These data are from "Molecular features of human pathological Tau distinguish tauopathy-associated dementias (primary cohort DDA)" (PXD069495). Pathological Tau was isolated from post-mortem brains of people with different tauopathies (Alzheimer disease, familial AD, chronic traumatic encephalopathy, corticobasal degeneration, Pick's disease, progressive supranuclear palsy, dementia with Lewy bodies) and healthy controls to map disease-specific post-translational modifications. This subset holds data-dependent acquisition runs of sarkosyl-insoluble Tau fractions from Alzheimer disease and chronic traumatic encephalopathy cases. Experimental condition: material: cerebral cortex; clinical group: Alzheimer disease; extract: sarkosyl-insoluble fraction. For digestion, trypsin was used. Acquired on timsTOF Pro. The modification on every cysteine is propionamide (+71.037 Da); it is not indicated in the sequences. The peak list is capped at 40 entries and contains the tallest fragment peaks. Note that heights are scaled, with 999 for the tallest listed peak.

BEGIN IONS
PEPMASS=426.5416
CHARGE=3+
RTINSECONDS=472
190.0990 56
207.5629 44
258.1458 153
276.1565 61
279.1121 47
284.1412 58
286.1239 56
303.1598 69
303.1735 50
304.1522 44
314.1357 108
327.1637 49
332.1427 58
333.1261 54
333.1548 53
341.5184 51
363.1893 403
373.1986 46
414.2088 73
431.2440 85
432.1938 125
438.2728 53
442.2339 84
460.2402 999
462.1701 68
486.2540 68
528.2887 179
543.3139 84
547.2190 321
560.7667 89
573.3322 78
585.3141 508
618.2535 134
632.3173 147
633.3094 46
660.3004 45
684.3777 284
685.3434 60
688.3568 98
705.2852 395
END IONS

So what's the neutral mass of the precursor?
1276.603 Da = 3 × (m/z − 1.00728).

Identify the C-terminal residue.
Lysine [K].

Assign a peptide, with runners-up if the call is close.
{"SACKEDIPSEK": "99%"}

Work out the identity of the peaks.
276.1565 is y2; 363.1893 is y3; 460.2402 is y4; 573.3322 is y5; 688.3568 is y6; 333.1261 is b3; 705.2852 is b6; 258.1458 is y2-H2O; 442.2339 is y4-H2O; 314.1357 is PSE internal; 432.1938 is CKE internal; 547.2190 is CKED internal

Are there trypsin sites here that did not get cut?
Cleavage was missed after K4, for a total of 1.

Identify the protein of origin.
Astrocytic phosphoprotein PEA-15 (PEA15, Q15121), residues 25 to 35.

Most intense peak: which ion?
The ion observed at m/z 460.2402 is y4. It represents the last 4 residues (PSEK), charge 1+.

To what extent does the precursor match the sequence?
Against the calculated m/z of 426.5396, the error is +4.7 ppm.